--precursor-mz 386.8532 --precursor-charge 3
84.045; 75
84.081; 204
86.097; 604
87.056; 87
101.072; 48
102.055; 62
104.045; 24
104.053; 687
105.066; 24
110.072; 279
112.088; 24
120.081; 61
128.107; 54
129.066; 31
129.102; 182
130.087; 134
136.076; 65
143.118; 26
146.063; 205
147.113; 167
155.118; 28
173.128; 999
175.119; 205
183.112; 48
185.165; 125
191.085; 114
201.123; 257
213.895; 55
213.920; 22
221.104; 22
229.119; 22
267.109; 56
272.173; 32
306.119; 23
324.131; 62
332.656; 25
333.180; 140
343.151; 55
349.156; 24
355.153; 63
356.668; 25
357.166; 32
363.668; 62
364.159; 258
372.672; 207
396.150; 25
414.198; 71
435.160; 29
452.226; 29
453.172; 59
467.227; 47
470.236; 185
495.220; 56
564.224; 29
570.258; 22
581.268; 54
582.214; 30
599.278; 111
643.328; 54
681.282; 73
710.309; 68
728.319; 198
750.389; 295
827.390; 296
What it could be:
1) MSIVEEHGEK 99%
Calculated mass: 1157.5387 Da
Residues whose order the peaks leave open: M1-I3, G8-E9
Assigned peaks:
* 147.113 = y1
* 333.180 = y3
* 470.236 = y4
* 599.278 = y5
* 728.319 = y6
* 827.390 = y7
* 414.198 = y7^2+
* 129.102 = y1-18
* 130.087 = y1-17
* 452.226 = y4-18
* 581.268 = y5-18
* 710.309 = y6-18
* 191.085 = a2
* 173.128 = internal-SI-28
* 183.112 = internal-SI-18
* 201.123 = internal-SI
* 229.119 = internal-VE
* 267.109 = internal-EH
* 306.119 = internal-EHG-18
* 324.131 = internal-EHG
* 396.150 = internal-EEH
* 453.172 = internal-EEHG
* 495.220 = internal-VEEH
* 84.045 = E-18 immonium
* 84.081 = K-17 immonium
* 86.097 = L/I immonium
* 102.055 = E immonium
* 104.053 = M immonium
* 110.072 = H immonium

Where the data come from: The sample was prepared from Dreissena polymorpha. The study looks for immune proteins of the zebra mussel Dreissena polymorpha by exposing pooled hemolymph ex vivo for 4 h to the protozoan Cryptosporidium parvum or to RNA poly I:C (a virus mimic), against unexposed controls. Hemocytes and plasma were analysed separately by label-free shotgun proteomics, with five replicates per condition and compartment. Proteolytic enzyme: trypsin. Data acquired on Q Exactive HF.